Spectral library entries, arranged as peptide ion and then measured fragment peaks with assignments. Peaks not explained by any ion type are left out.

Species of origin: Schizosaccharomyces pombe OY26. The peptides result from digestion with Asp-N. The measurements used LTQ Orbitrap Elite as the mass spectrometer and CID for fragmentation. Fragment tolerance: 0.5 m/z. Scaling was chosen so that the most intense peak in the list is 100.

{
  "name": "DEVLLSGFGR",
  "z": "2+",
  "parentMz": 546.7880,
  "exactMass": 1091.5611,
  "mz_array": [217.04, 245.03, 344.14, 379.15, 424.95, 436.24, 437.23, 457.23, 458.29, 523.31, 524.24, 570.34, 636.39, 637.41, 657.38, 749.45, 750.44, 848.52],
  "intensity_array": [14, 40, 57, 15, 9, 74, 9, 48, 9, 99, 11, 40, 100, 23, 41, 72, 12, 21],
  "ion": ["a2", "b2", "b3", "y3", "y8 2+", "y4", "y4 isotope", "b4", "b4 isotope", "y5", "y5 isotope", "b5", "y6", "y6 isotope", "b6", "y7", "y7 isotope", "y8"]
}
Reliability: high